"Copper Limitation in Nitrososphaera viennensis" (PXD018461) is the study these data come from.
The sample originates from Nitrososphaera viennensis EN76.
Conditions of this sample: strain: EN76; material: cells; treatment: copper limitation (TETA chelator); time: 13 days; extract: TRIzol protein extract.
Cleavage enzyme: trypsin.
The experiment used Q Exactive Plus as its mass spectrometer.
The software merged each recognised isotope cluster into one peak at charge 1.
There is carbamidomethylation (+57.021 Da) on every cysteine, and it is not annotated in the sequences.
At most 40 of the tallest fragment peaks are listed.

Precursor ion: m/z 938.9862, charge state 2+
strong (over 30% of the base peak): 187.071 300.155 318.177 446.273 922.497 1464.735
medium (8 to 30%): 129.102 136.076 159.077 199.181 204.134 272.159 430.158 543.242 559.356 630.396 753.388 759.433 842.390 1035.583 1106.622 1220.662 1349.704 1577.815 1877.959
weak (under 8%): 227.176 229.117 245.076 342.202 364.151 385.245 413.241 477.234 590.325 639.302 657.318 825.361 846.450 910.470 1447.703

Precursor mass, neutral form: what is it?
Applying (m/z − 1.00728) × 2 yields 1875.958 Da.

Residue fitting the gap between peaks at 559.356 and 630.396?
The spacing comes out at 71.040. That corresponds to alanine (A), residue mass 71.037.

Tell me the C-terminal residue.
Lysine, symbol K.

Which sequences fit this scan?
GEIIDENALYEALKNGK
ID confidence: very high, 99%
Close rivals: none close

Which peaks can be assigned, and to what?
b3 (300.155) | y13 (1464.735) | y8 (922.497) | b2 (187.071) | y3 (318.177) | y4 (446.273) | y11 (1220.662) | y6 (630.396) | y9 (1035.583) | y10 (1106.622) | y14 (1577.815) | y7 (759.433) | y12 (1349.704) | imm. Y (136.076) | y5 (559.356) | y1-H2O (129.102) | y2 (204.134) | a3 (272.159) | internal-DENA (430.158) | internal-II-CO (199.181) | a2 (159.077) | b8 (842.390) | b4 (413.241) | internal-II (227.176) | a4 (385.245) | y13-NH3 (1447.703) | internal-IID (342.202) | internal-YEA (364.151) | internal-ALYE (477.234) | b8-NH3 (825.361) | y16++ (910.470) | internal-ID (229.117) | b6-H2O (639.302) | internal-DE (245.076)